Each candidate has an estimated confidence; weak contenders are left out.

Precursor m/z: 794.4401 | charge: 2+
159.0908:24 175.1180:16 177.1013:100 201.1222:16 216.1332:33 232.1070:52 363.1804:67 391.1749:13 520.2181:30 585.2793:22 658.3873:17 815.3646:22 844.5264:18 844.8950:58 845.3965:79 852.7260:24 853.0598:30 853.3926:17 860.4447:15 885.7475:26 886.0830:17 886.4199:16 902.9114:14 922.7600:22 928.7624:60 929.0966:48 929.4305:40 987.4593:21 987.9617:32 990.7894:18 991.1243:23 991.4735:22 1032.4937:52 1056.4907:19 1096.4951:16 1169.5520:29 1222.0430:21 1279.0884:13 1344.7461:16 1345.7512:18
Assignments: 844.53 -> y7, 1344.75 -> y12, 216.13 -> a2, 1345.75 -> y12 iso1
Best hit: (+57.02)-SVGNTIDPVILFQK (35%)

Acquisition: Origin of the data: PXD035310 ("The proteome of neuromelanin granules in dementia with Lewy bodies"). Sample from Homo sapiens. Exploratory study of the proteome of neuromelanin granules and the surrounding substantia nigra tissue, isolated by laser microdissection from post-mortem brains of dementia with Lewy bodies cases and healthy controls. Global label-free data-dependent proteomics was validated by targeted parallel reaction monitoring. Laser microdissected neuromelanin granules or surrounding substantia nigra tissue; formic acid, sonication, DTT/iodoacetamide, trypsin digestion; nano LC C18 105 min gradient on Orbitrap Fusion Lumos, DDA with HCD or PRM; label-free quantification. Peptides were produced with trypsin as the protease. MS instrument: Orbitrap Fusion Lumos | fragmentation: HCD.